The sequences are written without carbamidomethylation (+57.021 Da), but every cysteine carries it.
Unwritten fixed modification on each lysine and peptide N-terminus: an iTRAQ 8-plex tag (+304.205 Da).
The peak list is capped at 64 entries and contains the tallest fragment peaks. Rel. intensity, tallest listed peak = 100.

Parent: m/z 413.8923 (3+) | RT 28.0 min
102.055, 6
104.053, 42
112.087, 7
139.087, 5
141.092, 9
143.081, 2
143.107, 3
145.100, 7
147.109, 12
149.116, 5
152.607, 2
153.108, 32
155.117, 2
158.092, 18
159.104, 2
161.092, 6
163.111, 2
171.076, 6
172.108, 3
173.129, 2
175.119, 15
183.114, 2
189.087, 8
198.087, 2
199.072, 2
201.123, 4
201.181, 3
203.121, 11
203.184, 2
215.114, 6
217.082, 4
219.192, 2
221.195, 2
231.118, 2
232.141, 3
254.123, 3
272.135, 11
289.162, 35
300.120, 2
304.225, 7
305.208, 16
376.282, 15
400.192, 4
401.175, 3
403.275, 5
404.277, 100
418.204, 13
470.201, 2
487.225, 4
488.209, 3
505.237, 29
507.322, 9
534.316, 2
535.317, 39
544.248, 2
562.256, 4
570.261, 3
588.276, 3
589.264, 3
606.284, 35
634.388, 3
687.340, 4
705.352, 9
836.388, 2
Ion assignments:
mz,ion
175.119,y1 +R
232.141,y2 +G
289.162,y3 +G
418.204,y4 +E
505.237,y5 +S
606.284,y6 +T
705.352,y7 +V
836.388,y8 +M
404.277,b1 +V
535.317,b2 +M
634.388,b3 +V
158.092,y1-NH3
215.114,y2-NH3
272.135,y3-NH3
400.192,y4-H2O
401.175,y4-NH3
487.225,y5-H2O
488.209,y5-NH3
588.276,y6-H2O
589.264,y6-NH3
687.340,y7-H2O
376.282,a1
507.322,a2
161.092,internal TS-CO
171.076,internal TS-H2O
173.129,internal VT-CO
183.114,internal VT-H2O
189.087,internal TS
199.072,internal SE-H2O
201.123,internal VT
203.121,internal MV-CO
217.082,internal SE
231.118,internal MV
102.055,E immonium
104.053,M immonium
112.087,R-NH3 immonium
Best candidate: VMVTSEGGR
Estimated confidence: confident
Alternative assignments: n/a
Modifications: only the fixed ones | Chemical formula: C44[13C]7H90N15[15N]O17S | Monoisotopic mass: 1238.6596 Da | Mass error: -3.6 ppm | Order taken from the database: none

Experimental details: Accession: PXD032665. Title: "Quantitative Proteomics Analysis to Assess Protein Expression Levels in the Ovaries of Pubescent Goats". Organism of origin: Capra hircus. The study compares ovarian protein abundance between prepubertal and pubertal goats of an indigenous breed to find proteins linked to puberty onset. Left ovaries from three prepubertal and three pubertal goats were labelled with iTRAQ, pooled and analysed together by LC-MS/MS. Sample details: strain: Anhui white goat; material: ovary; itraq mix: prepubertal and pubertal ovaries. Protease used: trypsin. Recorded on Q Exactive HF.